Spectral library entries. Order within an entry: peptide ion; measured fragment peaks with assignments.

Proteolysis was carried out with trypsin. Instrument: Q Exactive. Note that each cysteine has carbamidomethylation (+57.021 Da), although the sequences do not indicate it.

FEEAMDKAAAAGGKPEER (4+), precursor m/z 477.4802
143.0818 4
173.0930 5
175.1200 9 y1
176.0204 3
186.0924 5
186.1245 10
201.0875 5
210.0263 42
211.0095 4
212.0218 5
214.1194 3 internal AAA
226.1197 5
231.0970 6
239.0956 4
241.0805 4
244.1298 5
249.1244 43 a2
249.9888 35
259.0934 5
265.6330 11 y4 2+
267.9995 29
277.1195 19 b2
281.4935 6
281.9611 16
289.4827 5
296.1053 4
299.9725 8
304.1631 15 y2
313.9333 61
331.9438 19
355.9441 5
369.2247 3
370.1239 5
371.7176 5
386.7029 9 y7 2+
422.2214 11 y8 2+
431.9430 100
433.2068 3 y3
457.7402 10 y9 2+
493.2594 10 y10 2+
501.2551 10 y15 3+
513.8087 9
528.7783 11 y11 2+
530.2596 60 y4
538.2655 16
544.2684 7 y16 3+
581.2803 12
587.3560 5
587.6171 4
592.8250 10 y12 2+
628.2785 3
641.4158 5
650.3402 11 y13 2+
659.3190 3
715.3746 5 y6
715.8616 4 y14 2+
716.3664 6 y14 2+ iso1
742.4400 3
751.3792 5 y15 2+
772.3984 16 y7
843.4363 9 y8
914.4783 5 y9
985.5098 4 y10
1056.5468 3 y11
Probability: 99%

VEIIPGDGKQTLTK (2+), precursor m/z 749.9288
110.0726 2
123.9890 2
129.1027 4 y1-H2O
136.0773 2
147.1140 2 y1
160.0444 2
175.1201 2
178.0544 15
193.0000 2
199.1823 4
201.1253 5 a2
210.0266 100
212.0240 1
217.1380 6
229.1196 46 b2
241.9995 4
245.1329 4
248.1603 1 y2
263.9478 2
281.9630 1
296.1376 2
296.9272 2
302.0555 1
314.2114 1 a3
334.0146 2
342.2044 42 b3
409.9597 2
427.2946 2 a4
440.2121 2
455.2889 4 b4
493.0473 6
522.7905 24 y10 2+
579.3298 7 y11 2+
583.9955 10
595.0619 7
611.3301 21
644.8265 2
670.0272 4
685.3312 6
687.0549 17
704.0786 15
731.3613 2
740.8477 2
741.3604 2
775.4717 2 y7
797.4328 12
798.4241 2
868.4647 11
898.4611 2
947.5192 2 y9
967.5431 4
1026.5499 2
1044.5760 67 y10
1125.6061 5
1157.6438 3
1254.6481 2
Probability: 99%

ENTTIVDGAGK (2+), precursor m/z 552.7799
84.0453 26 imm(E-H2O)
84.0818 25 imm(K-NH3)
86.0974 19 imm(L/I)
101.0719 35
102.0558 13 a1
104.0537 24
110.0721 6
114.0432 9
129.1032 19 y1-H2O
130.0873 6 y1-NH3
147.1136 18 y1
167.0567 6
172.1164 12
185.0930 7 internal TT-H2O
199.0722 10
203.1039 6 internal TT
204.1355 22 y2
216.0995 12 a2
217.1382 52
225.0442 5
226.0836 34 b2-H2O
227.0676 6 b2-NH3
239.0963 16
241.0933 10
242.1518 5
244.0943 21 b2
245.1335 11
275.1733 10 y3
281.1264 9
299.1378 8
300.6477 9
309.1213 6
327.1318 15 b3-H2O
332.1945 45 y4
365.1459 6
366.1439 6
373.1927 16
382.1741 9
383.1554 7
392.1585 26
393.1427 10
410.1696 37
411.1515 7
412.6822 6
421.1936 14
421.6870 23
428.1795 17 b4-H2O
430.1970 9 y5-NH3
447.2222 49 y5
463.2285 20
486.7394 10
523.2560 10
525.7707 8
528.1945 6
528.6978 10
537.7037 5
546.2914 100 y6
600.2885 34
659.3764 63 y7
731.3285 28
760.4243 39 y8
842.3692 7
859.3876 23
861.4777 25 y9
Probability: 99%

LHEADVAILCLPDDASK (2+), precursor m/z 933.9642
129.1022 11 y1-H2O
147.1134 13 y1
166.0621 9
210.0268 28
215.1393 10
234.1239 10
251.1519 53 b2
260.1992 8
296.1582 7
301.1188 8
332.1987 10
334.1421 24
343.1626 13
372.1790 10
373.2813 42
380.1964 32 b3
390.2485 7
414.2003 23
420.2115 7 y4
447.2299 9
472.2212 8
482.2633 12
520.3514 10
533.2765 25
543.2632 8
561.2680 62
566.2622 11 b5
585.3072 7
591.3909 46
615.3509 11
629.3333 25
632.2903 50 y6
646.3604 40
656.3456 13
665.3339 9 b6
674.3536 100
728.4357 13
736.3666 26 b7
756.3875 7
769.4274 10
785.4240 8
787.4421 22
820.3895 12
849.4592 25 b8
877.4307 12 y16 2+
883.4805 8
905.4124 10 y8
912.0017 10
925.0010 8
1018.4955 14 y9
1026.5017 11
1202.6293 24 y11
1235.6411 10 b11
1238.7186 12
1318.6003 11
1381.5963 9
1616.7845 22 y15
Probability: 99%

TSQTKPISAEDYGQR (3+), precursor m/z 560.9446
116.0715 19
129.1030 80
131.0813 12
136.0764 31 imm(Y)
143.0823 18
143.1188 20
159.0769 13
161.0929 75 a2
175.1199 28 y1
183.1503 29
185.1658 79
189.0879 50 b2
195.0888 27
210.0263 49
213.1611 22
216.0984 18
230.1511 26
249.9902 12
264.6494 12
281.9621 12
289.1613 11
294.9300 21
307.0115 14
307.9937 21
309.9904 17
310.1162 23
329.1698 19
353.1584 11
360.2006 58 y3
364.9983 31
409.1840 21
417.2588 54
418.2009 16
423.7082 11
490.5650 11
490.8958 17
522.2736 16 b10 2+
523.2649 100 y4
523.9197 21
546.3014 61
568.2762 13 y10 2+
568.7792 14 y10 2+ iso1
583.2428 21
621.3398 12
638.2922 81 y5
657.3356 15
675.3445 30
718.3181 13
726.8333 15
727.3220 14
735.3438 35
735.8416 42
738.3724 28
738.8677 29
767.3371 50 y6
769.4857 25
785.3793 13
791.3989 11
838.3682 27 y7
846.4005 19
915.3729 15
925.4047 50 y8
1135.5457 58 y10
1136.5483 71 y10 iso1
Probability: 99%